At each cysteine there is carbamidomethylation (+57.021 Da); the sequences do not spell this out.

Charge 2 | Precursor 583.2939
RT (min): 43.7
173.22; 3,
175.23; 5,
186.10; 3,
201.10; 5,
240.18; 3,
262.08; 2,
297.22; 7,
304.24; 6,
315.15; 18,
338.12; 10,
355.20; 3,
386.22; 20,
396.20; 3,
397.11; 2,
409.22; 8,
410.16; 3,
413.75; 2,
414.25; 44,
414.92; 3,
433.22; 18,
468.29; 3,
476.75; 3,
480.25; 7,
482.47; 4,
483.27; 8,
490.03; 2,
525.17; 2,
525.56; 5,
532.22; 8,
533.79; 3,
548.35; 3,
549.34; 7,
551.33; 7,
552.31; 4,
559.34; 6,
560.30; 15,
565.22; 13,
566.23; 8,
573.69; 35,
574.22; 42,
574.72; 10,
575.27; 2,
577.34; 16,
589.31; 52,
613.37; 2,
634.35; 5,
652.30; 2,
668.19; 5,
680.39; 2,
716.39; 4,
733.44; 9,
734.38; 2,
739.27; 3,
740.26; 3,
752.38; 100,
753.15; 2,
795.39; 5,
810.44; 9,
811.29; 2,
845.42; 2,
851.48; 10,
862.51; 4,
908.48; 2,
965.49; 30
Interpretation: VTNVYGVEER
ID confidence: 99%
Chemical formula: C50H80N14O18 | Bonds covered: 9 of 9 | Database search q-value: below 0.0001 | Order not fixed by the main ion series: none
Peaks accounted for:
175.23 → y1
304.24 → y2
433.22 → y3
532.22 → y4
589.31 → y5
752.38 → y6
851.48 → y7
965.49 → y8
483.27 → y8++
533.79 → y9++
201.10 → b2
315.15 → b3
414.25 → b4
577.34 → b5
634.35 → b6
733.44 → b7
862.51 → b8
297.22 → b3-H2O
396.20 → b4-H2O
559.34 → b5-H2O
560.30 → b5-NH3
716.39 → b7-NH3
845.42 → b8-NH3
173.22 → a2
386.22 → a4
549.34 → a5
574.22 → p-H2O++

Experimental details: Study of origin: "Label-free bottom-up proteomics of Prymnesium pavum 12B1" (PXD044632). Sample source (organism): Prymnesium parvum. Proteolytic enzyme: trypsin. Recorded with CID fragmentation (instrument: Orbitrap Fusion). The fragment scans are low resolution (about ±0.5 m/z).